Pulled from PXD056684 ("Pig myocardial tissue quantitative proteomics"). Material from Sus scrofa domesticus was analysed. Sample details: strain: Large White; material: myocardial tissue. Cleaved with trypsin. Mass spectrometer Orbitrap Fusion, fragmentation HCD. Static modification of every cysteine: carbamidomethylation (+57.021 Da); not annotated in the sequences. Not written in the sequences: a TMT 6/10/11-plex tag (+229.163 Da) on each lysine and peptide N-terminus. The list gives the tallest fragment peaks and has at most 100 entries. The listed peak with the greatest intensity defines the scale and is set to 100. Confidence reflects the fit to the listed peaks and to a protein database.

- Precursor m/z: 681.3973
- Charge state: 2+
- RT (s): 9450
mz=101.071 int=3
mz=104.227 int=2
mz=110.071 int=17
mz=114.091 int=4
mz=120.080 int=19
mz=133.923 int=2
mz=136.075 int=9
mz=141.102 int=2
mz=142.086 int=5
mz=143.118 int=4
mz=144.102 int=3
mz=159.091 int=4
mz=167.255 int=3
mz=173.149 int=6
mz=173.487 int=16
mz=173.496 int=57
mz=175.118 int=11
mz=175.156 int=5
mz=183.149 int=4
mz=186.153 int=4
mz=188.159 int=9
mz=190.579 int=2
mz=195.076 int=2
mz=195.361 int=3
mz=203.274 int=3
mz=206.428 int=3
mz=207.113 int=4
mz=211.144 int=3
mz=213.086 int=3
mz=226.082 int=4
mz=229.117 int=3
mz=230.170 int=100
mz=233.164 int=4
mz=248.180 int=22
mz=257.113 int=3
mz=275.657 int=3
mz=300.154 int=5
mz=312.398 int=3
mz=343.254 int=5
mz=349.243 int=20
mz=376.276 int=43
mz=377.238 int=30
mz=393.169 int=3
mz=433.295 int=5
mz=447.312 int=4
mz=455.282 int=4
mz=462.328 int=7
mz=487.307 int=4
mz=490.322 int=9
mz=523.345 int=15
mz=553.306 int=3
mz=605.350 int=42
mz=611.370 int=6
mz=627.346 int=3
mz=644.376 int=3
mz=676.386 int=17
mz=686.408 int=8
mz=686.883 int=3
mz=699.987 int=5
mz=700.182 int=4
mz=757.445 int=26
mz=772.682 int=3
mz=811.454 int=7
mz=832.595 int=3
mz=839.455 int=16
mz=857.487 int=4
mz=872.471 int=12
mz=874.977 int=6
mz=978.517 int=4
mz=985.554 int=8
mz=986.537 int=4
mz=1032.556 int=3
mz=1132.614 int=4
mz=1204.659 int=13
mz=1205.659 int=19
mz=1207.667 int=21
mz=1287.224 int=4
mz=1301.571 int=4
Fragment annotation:
  376.276 y1
  523.345 y2
  686.408 y3
  757.445 y4
  872.471 y5
  985.554 y6
  377.238 b1
  490.322 b2
  605.350 b3
  676.386 b4
  839.455 b5
  349.243 a1
  462.328 a2
  811.454 a5
  300.154 int. IDA
  120.080 imm. F
  136.075 imm. Y
  230.170 cleaved tag
Proposed peptides:
1. FIDAYFK (0.99)
Calculated monoisotopic mass: 1360.7797 Da
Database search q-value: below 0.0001
Observed mass: 1360.780 Da
Order taken from the database: none